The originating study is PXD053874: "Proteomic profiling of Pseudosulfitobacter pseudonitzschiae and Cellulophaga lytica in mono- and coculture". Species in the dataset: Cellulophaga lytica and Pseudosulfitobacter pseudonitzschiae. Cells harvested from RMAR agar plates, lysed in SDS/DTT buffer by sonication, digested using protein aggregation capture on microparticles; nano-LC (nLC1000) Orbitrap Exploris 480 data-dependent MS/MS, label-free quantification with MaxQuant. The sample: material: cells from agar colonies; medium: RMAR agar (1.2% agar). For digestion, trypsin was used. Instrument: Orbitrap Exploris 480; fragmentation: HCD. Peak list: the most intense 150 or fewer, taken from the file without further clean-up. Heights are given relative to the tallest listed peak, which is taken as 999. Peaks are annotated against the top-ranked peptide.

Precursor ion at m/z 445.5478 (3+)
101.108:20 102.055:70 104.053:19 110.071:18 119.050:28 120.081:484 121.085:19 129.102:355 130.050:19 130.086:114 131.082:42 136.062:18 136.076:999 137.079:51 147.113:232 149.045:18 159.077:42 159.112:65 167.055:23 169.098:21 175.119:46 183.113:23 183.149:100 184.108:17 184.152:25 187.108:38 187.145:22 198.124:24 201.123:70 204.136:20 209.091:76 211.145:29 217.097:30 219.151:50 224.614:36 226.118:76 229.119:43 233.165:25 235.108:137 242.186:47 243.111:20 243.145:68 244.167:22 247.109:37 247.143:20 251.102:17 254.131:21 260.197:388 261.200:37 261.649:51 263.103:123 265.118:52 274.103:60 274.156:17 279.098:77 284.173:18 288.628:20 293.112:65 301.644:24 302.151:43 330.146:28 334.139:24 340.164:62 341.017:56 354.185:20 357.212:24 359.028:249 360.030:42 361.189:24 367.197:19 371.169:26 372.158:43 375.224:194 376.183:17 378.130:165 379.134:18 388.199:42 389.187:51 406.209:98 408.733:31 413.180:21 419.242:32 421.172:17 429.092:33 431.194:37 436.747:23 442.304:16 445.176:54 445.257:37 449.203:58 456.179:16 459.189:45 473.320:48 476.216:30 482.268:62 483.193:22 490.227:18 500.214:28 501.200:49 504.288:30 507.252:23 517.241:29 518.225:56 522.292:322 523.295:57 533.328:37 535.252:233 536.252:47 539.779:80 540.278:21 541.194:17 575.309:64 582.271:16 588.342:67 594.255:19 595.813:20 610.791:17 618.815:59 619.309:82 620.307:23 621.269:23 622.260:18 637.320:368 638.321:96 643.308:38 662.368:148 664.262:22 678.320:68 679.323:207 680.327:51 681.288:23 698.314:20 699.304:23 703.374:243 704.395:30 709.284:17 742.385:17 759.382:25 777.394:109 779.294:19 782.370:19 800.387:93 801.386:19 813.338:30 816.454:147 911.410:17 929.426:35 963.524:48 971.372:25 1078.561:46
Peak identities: 147.113 y1, 260.197 y2, 375.224 y3, 522.292 y4, 261.649 y4^2, 637.320 y5, 800.387 y6, 929.426 y7, 610.791 y9^2, 243.145 b2, 406.209 b3, 535.252 b4, 698.314 b5, 813.338 b6, 129.102 y1-H2O, 130.086 y1-NH3, 242.186 y2-H2O, 357.212 y3-H2O, 619.309 y5-H2O, 782.370 y6-H2O, 911.410 y7-H2O, 226.118 b2-NH3, 388.199 b3-H2O, 389.187 b3-NH3, 517.241 b4-H2O, 518.225 b4-NH3, 681.288 b5-NH3, 507.252 a4, 201.123 internal DL-CO, 229.119 internal DL, 235.108 internal DF-CO, 251.102 internal YD-CO, 263.103 internal DF, 265.118 internal YE-CO, 279.098 internal YD, 293.112 internal YE, 378.130 internal DFD, 456.179 internal YEY, 541.194 internal YDFD, 101.108 K immonium, 102.055 E immonium, 120.081 F immonium, 136.076 Y immonium, 121.085 F immonium M+1, 137.079 Y immonium M+1, 261.200 y2 M+1, 379.134 internal DFD M+1, 523.295 y4 M+1, 536.252 b4 M+1, 620.307 y5-H2O M+1, 638.321 y5 M+1, 801.386 y6 M+1
Plausible peptides: {"NKYEYDFDLK": "99%"}
PTMs: none | Calculated monoisotopic mass: 1333.6190 Da | Backbone bonds with an ion: 9 of 9 | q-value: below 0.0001 | Protein's organism: Cellulophaga lytica | Neutral mass: 1333.622 Da | Residues the ladder does not order: none